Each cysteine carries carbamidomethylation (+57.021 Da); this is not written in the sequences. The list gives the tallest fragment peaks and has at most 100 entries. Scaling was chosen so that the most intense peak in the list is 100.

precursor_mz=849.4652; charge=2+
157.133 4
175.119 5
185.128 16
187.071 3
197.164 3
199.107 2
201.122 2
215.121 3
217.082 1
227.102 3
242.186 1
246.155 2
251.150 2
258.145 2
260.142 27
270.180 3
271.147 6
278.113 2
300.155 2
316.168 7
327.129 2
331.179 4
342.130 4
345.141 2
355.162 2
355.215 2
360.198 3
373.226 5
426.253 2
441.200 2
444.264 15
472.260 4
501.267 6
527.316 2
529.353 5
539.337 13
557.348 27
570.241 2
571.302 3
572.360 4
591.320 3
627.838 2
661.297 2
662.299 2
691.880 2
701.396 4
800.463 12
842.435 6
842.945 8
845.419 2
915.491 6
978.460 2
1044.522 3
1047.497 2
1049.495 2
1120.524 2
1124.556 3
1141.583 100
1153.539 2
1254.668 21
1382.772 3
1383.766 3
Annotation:
175.12 → y1
246.16 → y2
360.20 → y3
572.36 → y5
701.40 → y6
800.46 → y7
915.49 → y8
1044.52 → y9
1141.58 → y10
571.30 → y10^2
1254.67 → y11
627.84 → y11^2
1382.77 → y12
691.88 → y12^2
185.13 → b2
316.17 → b3
444.26 → b4
557.35 → b5
1124.56 → y10-NH3
426.25 → b4-H2O
539.34 → b5-H2O
157.13 → a2
529.35 → a5
199.11 → int(PE-CO)
227.10 → int(PE)
242.19 → int(KL)
260.14 → int(MK)
331.18 → int(AMK)
342.13 → int(PED)
373.23 → int(MKL)
441.20 → int(PEDV)
570.24 → int(PEDVE)
1383.77 → y12+i
Suggested sequence: IAMKLPEDVELVNAR (near certain, 99%)
Calculated mass: 1696.9182 Da | Precursor error: -1.4 ppm | Matched intensity: 79% | Source protein: DNA gyrase subunit A (gyrA, Q5LRS4) | Organism: Ruegeria pomeroyi | Observed mass: 1696.916 Da | Order not fixed by the main ion series: I1-A2, L11-V12
Probable co-eluting peptide: EGLYNAAMALCPEQK, charge 2, m/z 847.90; its peaks: b2 187.07, b3 300.16, y4 501.27, y5 661.30, y7 845.42, y9 1047.50

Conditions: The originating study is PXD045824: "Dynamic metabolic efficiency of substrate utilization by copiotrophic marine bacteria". The study covers Alteromonas macleodii and Ruegeria pomeroyi DSS-3. Digestion enzyme: trypsin. Data acquired on Orbitrap Fusion.